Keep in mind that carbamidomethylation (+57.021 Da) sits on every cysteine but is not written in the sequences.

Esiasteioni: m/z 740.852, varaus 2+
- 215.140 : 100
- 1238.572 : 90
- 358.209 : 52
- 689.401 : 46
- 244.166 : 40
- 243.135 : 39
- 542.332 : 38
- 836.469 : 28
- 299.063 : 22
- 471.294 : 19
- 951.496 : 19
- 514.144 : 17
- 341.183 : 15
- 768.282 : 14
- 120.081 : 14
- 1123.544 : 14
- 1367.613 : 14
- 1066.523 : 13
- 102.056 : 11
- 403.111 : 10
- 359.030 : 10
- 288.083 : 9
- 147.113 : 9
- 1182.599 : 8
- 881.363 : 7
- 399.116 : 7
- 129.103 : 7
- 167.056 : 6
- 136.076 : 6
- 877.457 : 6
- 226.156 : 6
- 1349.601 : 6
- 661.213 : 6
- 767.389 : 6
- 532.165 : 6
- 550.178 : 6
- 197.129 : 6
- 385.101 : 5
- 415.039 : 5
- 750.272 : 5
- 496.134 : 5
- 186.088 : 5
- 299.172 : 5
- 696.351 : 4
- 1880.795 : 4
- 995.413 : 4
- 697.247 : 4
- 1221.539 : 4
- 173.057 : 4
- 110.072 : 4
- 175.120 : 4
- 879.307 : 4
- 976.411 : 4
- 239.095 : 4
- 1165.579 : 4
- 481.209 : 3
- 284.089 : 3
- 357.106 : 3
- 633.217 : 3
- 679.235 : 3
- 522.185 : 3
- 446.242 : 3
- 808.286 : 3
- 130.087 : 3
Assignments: 147.113 y1, 244.166 y2, 358.209 y3, 471.294 y4, 542.332 y5, 689.401 y6, 836.469 y7, 951.496 y8, 1066.523 y9, 1123.544 y10, 1238.572 y11, 1367.613 y12, 243.135 b2, 129.103 y1-18, 130.087 y1-17, 226.156 y2-18, 341.183 y3-17, 1221.539 y11-17, 1349.601 y12-18, 215.140 a2, 173.057 internal-N[Deamidated]G, 288.083 internal-N[Deamidated]GD, 299.172 internal-AIN, 403.111 internal-N[Deamidated]GDD, 446.242 internal-FAIN, 481.209 internal-DFFA, 102.056 imm E, 120.081 imm F
Suggested sequence: LEN[Deamidated]GDDFFAINPK - confident, 99%
Modified residues: deamidation on N3
Monoisotopic mass: 1479.6882 Da
Explained intensity: 74%
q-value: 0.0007
Neutral mass: 1479.689 Da
Order not fixed by the main ion series: none

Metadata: The sample was prepared from Enterobacter cloacae. Conditions of this sample: strain: ATCC 23355; material: cell lysate; extract: streptavidin enrichment of click-labelled proteins. The proteins had been digested by trypsin. The instrument used was Q Exactive Plus. These are deconvoluted peaks, so an ion of higher charge, the precursor included, can appear at its 1+ m/z.